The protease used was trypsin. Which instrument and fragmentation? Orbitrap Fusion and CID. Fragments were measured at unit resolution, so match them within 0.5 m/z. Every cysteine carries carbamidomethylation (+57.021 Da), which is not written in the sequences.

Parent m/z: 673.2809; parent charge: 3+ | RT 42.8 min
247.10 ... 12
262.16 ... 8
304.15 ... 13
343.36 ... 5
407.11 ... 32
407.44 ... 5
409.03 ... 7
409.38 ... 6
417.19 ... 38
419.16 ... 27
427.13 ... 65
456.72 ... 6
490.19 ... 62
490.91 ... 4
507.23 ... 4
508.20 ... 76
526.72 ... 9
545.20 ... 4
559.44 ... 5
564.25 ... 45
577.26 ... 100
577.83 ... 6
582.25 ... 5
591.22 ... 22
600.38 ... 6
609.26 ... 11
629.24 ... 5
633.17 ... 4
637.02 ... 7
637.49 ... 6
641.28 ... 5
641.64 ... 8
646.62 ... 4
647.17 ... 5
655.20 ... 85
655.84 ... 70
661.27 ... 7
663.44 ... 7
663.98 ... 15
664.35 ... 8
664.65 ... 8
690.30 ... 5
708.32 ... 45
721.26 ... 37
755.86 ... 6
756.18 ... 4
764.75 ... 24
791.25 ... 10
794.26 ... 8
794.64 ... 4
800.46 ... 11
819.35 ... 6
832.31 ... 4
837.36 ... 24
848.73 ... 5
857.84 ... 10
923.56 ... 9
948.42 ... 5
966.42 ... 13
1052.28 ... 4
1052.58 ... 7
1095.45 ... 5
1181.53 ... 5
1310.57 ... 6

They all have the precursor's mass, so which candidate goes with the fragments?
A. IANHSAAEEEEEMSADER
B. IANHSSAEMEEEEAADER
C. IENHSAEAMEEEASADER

Answer: A (IANHSAAEEEEEMSADER). Compare the matched b and y ions: 21 for A, 12 for B and 9 for C.

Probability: 99%
Interpreted peaks: 262.16 is b5++ | 304.15 is y2 | 419.16 is y3 | 490.19 is y4 | 526.72 is b10++ | 577.26 is y5 | 582.25 is b11-H2O++ | 591.22 is b11++ | 655.84 is b12++ | 690.30 is y6-H2O | 708.32 is y6 | 721.26 is b13++ | 755.86 is b14-H2O++ | 764.75 is b14++ | 794.26 is b8 | 800.46 is b15++ | 819.35 is y7-H2O | 837.36 is y7 | 857.84 is b16++ | 923.56 is b9 | 948.42 is y8-H2O | 966.42 is y8 | 1052.58 is b10 | 1095.45 is y9 | 1181.53 is b11 | 1310.57 is b12